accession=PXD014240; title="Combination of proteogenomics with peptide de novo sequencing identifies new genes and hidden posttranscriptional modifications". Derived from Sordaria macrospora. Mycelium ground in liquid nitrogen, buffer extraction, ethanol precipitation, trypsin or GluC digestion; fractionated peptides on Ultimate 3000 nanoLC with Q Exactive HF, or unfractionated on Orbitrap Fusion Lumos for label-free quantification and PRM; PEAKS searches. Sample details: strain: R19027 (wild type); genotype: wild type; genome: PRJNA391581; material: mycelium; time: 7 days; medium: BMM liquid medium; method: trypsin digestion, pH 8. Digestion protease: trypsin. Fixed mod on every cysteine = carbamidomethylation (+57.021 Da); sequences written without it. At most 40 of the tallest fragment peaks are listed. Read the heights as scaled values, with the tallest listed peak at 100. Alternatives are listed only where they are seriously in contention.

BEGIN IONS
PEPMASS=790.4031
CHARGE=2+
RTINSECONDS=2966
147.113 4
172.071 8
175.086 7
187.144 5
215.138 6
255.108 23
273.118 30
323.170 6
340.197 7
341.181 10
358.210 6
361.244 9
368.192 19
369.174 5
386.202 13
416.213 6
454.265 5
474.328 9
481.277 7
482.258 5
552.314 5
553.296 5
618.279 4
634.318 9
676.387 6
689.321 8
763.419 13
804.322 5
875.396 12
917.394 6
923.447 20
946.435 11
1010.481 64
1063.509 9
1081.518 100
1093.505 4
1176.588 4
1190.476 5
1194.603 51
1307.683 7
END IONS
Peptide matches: {"GNTLLASCSSDLTIK": "confident, 99%"}
Modifications: only the fixed ones
Molecular formula: C65H114N18O25S
Calculated mass: 1578.7923 Da
Precursor mass error: -0.4 ppm
Bonds covered: 11 of 14
Taxon: Sordaria macrospora
Stretches of unproven order: G1-N2, S10-D11, T13-I14
Annotation: 1081.518 (y10), 1010.481 (y9), 1194.603 (y11), 273.118 (b3), 255.108 (b3-H2O), 923.447 (y8), 368.192 (b4-H2O), 386.202 (b4), 763.419 (y7), 1063.509 (y10-H2O), 361.244 (y3), 474.328 (y4), 172.071 (b2), 481.277 (b5-H2O), 1307.683 (y12), 215.138 (internal TL), 676.387 (y6), 358.210 (a4), 553.296 (b6-NH3), 552.314 (b6-H2O), 187.144 (internal TL-CO), 482.258 (b5-NH3), 369.174 (b4-NH3), 147.113 (y1), 1176.588 (y11-H2O)